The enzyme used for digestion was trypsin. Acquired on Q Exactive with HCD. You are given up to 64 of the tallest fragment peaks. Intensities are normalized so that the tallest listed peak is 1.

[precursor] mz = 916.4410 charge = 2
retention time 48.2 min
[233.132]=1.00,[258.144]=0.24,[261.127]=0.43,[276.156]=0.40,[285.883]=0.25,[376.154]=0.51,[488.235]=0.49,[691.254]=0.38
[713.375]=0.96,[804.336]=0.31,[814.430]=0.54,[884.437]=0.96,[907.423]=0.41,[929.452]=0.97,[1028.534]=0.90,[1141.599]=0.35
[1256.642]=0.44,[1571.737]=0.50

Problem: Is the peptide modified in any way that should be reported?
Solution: Yes, this peptide carries oxidation on M1 and deamidation on N9.

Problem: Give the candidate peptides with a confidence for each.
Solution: M[+15.9949]LDAEDIVN[+0.9840]TPKPDEK, 90%

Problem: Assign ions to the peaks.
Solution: 233.132 = a2+, 929.452 = y8+, 884.437 = prec-CH4SO++, 713.375 = y6+, 1028.534 = y9+, 814.430 = y7+, 376.154 = b3+, 1571.737 = y14+, 488.235 = y4+, 1256.642 = y11+, 261.127 = b2+, 907.423 = prec-H2O++, 276.156 = y2+, 691.254 = b6+, 1141.599 = y10+, 804.336 = b7+, 258.144 = y2-H2O+